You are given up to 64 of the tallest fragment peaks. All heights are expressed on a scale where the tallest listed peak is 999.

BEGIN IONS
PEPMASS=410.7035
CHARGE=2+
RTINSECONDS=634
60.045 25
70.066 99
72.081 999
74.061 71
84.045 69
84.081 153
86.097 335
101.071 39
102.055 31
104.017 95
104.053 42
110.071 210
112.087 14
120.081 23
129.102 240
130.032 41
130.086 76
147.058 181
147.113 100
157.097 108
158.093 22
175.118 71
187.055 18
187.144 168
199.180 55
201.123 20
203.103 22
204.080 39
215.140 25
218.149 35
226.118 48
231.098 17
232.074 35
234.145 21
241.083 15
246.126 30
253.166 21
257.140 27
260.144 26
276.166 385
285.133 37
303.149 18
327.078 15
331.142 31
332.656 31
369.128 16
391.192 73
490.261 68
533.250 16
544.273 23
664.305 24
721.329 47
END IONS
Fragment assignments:
72.081: imm(V)
74.061: imm(T)
112.087: imm(R-NH3)
129.102: a2
157.097: b2
158.093: y1-NH3
175.118: y1
204.080: internal-GC(+71.04)-CO
232.074: internal-GC(+71.04)
276.166: y2
303.149: a3
331.142: b3
332.656: y5(2+)
391.192: y3
490.261: y4
664.305: y5
721.329: y6
Shortlist: {"VGC(+71.04)VDTR": 0.90}
Theoretical neutral mass: 819.3909 Da; Precursor error: +1.9 ppm; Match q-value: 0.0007; Order not fixed by the main ion series: none

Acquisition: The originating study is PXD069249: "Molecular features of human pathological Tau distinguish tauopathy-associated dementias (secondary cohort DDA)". The analysed material came from Homo sapiens. Brain homogenised, sarkosyl-insoluble fraction isolated, FASP digestion with trypsin, C18 desalting; nanoLC (120 min gradient, C18) on Q Exactive, label-free DDA with HCD. Recorded for this sample: material: brain tissue, Brodmann area 39; extract: sarkosyl-insoluble fraction; clinical group: progressive supranuclear palsy. Digestion: trypsin. Note that the data were acquired on Q Exactive HF with HCD fragmentation.